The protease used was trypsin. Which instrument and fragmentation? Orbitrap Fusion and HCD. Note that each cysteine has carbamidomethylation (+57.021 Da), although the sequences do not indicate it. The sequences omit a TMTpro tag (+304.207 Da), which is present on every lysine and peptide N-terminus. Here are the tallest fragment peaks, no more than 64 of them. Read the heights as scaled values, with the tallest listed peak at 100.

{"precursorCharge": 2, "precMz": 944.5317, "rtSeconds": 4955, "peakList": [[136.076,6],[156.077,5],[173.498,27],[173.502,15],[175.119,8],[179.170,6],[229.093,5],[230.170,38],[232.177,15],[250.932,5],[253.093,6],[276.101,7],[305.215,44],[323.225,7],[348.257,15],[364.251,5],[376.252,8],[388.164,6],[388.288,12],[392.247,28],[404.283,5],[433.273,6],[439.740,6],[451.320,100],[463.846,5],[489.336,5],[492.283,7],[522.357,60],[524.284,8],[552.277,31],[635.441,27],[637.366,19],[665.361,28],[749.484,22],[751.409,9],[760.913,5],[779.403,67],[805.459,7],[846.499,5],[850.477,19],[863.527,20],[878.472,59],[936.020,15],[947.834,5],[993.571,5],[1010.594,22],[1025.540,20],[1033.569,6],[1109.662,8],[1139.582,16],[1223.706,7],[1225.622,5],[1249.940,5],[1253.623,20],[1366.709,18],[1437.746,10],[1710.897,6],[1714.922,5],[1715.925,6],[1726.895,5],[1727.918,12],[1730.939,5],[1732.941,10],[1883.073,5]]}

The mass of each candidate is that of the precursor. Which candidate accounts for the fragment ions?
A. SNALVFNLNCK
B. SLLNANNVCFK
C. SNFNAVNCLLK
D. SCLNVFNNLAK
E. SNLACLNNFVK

Candidate D, SCLNVFNNLAK. Matched ions (b and y): 3 for A, 3 for B, 3 for C, 18 for D and 3 for E.

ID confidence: confident, 99%
Assignments:
* 451.320 = y1
* 522.357 = y2
* 635.441 = y3
* 749.484 = y4
* 863.527 = y5
* 1010.594 = y6
* 1109.662 = y7
* 1223.706 = y8
* 392.247 = b1
* 552.277 = b2
* 665.361 = b3
* 779.403 = b4
* 878.472 = b5
* 1025.540 = b6
* 1139.582 = b7
* 1253.623 = b8
* 1366.709 = b9
* 1437.746 = b10
* 846.499 = y5-NH3
* 993.571 = y6-NH3
* 364.251 = a1
* 524.284 = a2
* 637.366 = a3
* 751.409 = a4
* 850.477 = a5
* 936.020 = precursor-NH3++
* 229.093 = internal-NN
* 388.164 = internal-CLN
* 305.215 = whole tag